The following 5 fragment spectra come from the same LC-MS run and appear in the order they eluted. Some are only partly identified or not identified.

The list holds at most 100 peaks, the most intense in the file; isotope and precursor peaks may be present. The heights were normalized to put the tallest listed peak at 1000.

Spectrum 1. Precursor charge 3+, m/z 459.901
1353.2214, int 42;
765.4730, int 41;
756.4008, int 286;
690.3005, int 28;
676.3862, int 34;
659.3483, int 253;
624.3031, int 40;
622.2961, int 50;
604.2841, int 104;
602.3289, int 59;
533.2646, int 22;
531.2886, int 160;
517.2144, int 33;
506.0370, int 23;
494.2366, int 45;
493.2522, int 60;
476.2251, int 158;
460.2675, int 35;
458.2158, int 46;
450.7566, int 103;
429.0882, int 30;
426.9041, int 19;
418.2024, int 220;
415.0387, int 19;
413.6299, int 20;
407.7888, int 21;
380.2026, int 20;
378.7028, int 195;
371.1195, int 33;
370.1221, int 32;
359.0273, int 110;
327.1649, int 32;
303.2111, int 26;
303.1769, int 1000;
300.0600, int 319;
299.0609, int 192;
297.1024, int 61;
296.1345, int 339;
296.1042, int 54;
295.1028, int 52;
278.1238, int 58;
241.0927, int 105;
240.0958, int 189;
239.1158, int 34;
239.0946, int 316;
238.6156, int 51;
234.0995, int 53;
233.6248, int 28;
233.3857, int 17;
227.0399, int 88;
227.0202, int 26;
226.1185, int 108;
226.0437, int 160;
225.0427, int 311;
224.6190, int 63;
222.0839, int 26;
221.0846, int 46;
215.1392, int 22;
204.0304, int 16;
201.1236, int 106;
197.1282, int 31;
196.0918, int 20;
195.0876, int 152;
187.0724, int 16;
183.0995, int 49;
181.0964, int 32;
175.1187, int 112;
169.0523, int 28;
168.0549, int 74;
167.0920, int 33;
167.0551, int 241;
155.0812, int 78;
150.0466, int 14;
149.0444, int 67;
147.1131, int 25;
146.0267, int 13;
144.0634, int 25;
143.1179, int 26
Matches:
* GHTPTQPGALN[Deamidated]QR - 0.98
Matched peaks: y1 (175.1187), y2 (303.1769), y3 (418.2024), y4 (531.2886), y5 (602.3289), y6 (659.3483), y7 (756.4008), y7(2+) (378.7028), y9(2+) (493.2522), b2 (195.0876), b3 (296.1345), b5 (494.2366), b6 (622.2961), y10-17(2+) (533.2646), b3-18 (278.1238), b5-18 (476.2251), b5-18(2+) (238.6156), b6-18 (604.2841), a2 (167.0920), int(PG) (155.0812), int(QP) (226.1185), int(HT) (239.1158), int(PTQ) (327.1649), b2+i (196.0918)

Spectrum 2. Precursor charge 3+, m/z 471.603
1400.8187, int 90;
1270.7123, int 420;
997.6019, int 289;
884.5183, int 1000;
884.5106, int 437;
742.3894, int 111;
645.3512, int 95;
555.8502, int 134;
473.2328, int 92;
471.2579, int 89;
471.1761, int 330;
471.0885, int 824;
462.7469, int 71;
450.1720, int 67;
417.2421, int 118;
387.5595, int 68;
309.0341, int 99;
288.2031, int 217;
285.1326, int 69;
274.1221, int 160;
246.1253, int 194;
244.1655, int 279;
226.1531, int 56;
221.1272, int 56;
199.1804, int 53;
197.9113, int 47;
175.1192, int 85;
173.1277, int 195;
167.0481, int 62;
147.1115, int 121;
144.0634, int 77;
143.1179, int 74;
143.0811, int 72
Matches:
* AAC[Carbamidomethyl]LLPK[Methyl]LDELR - 0.85
Matched peaks: y1 (175.1192), y2 (288.2031), y3 (417.2421), y5 (645.3512), y7 (884.5183), y8 (997.6019), y9(2+) (555.8502), y10 (1270.7123), b2 (143.0811), int(C[Carbamidomethyl]L-28) (246.1253), int(C[Carbamidomethyl]L) (274.1221)

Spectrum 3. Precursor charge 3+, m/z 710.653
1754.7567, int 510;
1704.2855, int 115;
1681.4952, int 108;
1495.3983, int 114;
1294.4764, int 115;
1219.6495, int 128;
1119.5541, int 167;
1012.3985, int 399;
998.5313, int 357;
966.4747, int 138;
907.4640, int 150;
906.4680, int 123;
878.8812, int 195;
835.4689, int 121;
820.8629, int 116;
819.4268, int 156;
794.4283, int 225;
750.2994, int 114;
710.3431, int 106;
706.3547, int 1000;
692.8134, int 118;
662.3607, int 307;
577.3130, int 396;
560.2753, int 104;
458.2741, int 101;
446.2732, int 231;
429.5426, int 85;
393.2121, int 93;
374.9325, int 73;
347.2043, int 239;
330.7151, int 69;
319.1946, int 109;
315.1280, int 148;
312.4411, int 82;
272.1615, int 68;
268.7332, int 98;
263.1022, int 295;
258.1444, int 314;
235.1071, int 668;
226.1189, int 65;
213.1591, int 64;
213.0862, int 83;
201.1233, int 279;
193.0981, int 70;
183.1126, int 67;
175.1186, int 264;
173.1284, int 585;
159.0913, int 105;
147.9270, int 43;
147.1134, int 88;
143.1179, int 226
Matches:
* DFLNQEGADPDSIEMVATR with a sodium ion in place of a proton (+21.982 Da) (unlocalised) - 0.90
Matched peaks: y1 (175.1186), y3 (347.2043), y4 (446.2732), y5 (577.3130), y6 (706.3547), y8 (906.4680), y15(2+) (820.8629), y16 (1754.7567), b2 (263.1022), b9 (1012.3985), b12-17 (1294.4764), a2 (235.1071), int(SI-28) (173.1284), int(SI-18) (183.1126), int(SI) (201.1233), int(DP) (213.0862), int(VAT) (272.1615)

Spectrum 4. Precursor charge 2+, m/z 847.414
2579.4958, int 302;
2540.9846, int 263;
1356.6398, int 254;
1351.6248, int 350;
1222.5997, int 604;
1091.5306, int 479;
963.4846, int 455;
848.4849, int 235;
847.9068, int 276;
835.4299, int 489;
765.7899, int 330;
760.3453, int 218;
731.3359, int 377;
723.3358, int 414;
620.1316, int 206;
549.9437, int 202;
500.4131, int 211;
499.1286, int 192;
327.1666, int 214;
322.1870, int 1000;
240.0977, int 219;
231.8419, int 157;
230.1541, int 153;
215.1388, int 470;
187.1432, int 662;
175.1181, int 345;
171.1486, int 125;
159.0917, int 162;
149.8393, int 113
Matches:
* TIQEMQQK[Formyl]LEDFR - 0.85
Matched peaks: y1 (175.1181), y2 (322.1870), y6 (835.4299), y7 (963.4846), y8 (1091.5306), y9 (1222.5997), y10 (1351.6248), b2 (215.1388), b6 (731.3359), b12(2+) (760.3453), a2 (187.1432)

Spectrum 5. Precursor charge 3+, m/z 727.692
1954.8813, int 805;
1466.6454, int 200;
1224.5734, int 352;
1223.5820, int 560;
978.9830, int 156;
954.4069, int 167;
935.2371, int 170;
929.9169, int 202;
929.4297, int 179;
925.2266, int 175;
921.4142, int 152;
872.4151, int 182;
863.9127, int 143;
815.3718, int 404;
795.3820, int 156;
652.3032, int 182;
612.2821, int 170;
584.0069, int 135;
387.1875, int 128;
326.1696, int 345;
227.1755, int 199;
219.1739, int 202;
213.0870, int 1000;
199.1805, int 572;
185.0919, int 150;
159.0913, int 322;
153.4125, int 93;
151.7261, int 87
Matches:
* LLPDIYGWPVATENWEQK with a sodium ion in place of a proton (+21.982 Da); the site is not settled - 0.40
Matched peaks: y4 (612.2821), y10 (1223.5820), y12 (1466.6454), y13(2+) (815.3718), y15(2+) (929.4297), y16 (1954.8813), y16(3+) (652.3032), b2 (227.1755), a2 (199.1805), int(PD-28) (185.0919), int(PD) (213.0870), int(LPD) (326.1696), immonium W (159.0913)

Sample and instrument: Sample origin: Homo sapiens. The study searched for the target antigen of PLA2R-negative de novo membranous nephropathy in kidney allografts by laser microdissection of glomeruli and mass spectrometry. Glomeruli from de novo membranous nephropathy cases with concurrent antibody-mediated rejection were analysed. Sample conditions: material: kidney allograft glomeruli (laser-microdissected, FFPE). Digest: trypsin. Data acquired on Q Exactive.